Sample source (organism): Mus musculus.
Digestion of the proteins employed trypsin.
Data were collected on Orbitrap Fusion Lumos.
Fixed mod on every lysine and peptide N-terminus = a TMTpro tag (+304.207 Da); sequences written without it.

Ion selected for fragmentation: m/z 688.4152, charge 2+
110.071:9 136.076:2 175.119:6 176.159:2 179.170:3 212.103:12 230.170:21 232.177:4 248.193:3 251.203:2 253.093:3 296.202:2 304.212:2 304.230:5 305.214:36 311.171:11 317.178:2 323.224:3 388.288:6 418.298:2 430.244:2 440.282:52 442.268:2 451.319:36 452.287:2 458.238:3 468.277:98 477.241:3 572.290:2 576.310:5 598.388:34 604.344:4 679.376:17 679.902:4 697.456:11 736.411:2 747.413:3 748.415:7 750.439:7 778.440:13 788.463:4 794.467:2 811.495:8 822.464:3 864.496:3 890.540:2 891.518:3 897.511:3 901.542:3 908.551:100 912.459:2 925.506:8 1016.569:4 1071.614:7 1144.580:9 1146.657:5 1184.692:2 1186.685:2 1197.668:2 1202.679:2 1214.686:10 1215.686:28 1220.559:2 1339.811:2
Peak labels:
mz,ion
305.214,tag ion
451.319,y1
598.388,y2
604.344,b3-18
679.376,b4
679.902,precursor-17^2
697.456,y3
778.440,b5
794.467,y5-17
811.495,y5
897.511,a6
925.506,b6
Leading candidate: M(ox)LGGVFK (probable, 95%)
Modifications: oxidation on M1 | Calculated mass: 1374.8190 Da | Mass error: -2.3 ppm | Intensity explained: 26% | Cleavages seen: 4 of 6 | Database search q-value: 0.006 | Taxon: Mus musculus